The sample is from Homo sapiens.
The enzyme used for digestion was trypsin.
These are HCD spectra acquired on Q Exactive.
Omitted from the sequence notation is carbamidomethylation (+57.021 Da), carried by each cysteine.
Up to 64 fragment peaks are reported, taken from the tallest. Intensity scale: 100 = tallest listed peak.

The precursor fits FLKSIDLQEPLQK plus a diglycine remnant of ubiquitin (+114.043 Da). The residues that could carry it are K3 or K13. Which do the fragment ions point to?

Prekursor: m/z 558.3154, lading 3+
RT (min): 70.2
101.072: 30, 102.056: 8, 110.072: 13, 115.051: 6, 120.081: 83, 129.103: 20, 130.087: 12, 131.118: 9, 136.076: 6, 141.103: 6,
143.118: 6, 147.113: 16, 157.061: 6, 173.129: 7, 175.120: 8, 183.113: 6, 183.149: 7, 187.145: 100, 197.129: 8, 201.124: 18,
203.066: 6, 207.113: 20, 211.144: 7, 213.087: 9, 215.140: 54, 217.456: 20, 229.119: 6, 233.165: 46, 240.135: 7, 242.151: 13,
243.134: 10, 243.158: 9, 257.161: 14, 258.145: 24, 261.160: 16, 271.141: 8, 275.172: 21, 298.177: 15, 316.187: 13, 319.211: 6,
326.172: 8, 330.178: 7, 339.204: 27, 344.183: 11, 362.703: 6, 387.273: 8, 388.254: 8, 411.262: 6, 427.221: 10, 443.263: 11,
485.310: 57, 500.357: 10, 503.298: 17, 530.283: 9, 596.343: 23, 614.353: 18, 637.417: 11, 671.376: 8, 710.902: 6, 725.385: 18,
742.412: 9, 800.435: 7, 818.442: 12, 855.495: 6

Agreement with y2 at 275.172, y4 at 485.310 and y5 at 614.353 is found for K3 but not for K13. Modification site K3, peptide FLK[+114.0429]SIDLQEPLQK.

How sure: firm
Assigned peaks: 120.081: F immonium | 485.310: y4 | 233.165: a2 | 101.072: Q immonium | 339.204: int PLQ | 258.145: y2-NH3 | 596.343: y5-H2O | 275.172: y2 | 129.103: y1-H2O | 725.385: y6-NH3 | 614.353: y5 | 201.124: int SI | 503.298: b3 | 147.113: y1 | 261.160: b2 | 257.161: y2-H2O | 242.151: int LQ | 130.087: y1-NH3 | 818.442: b6 | 443.263: int LK[+114.0429]S | 243.158: y4++ | 742.412: y6 | 388.254: y3 | 102.056: E immonium | 211.144: int PL | 183.149: int PL-CO | 173.129: int SI-CO | 330.178: int K[+114.0429]S | 800.435: b6-H2O | 362.703: y6-H2O++ | 229.119: int ID | 855.495: y7 | 183.113: int SI-H2O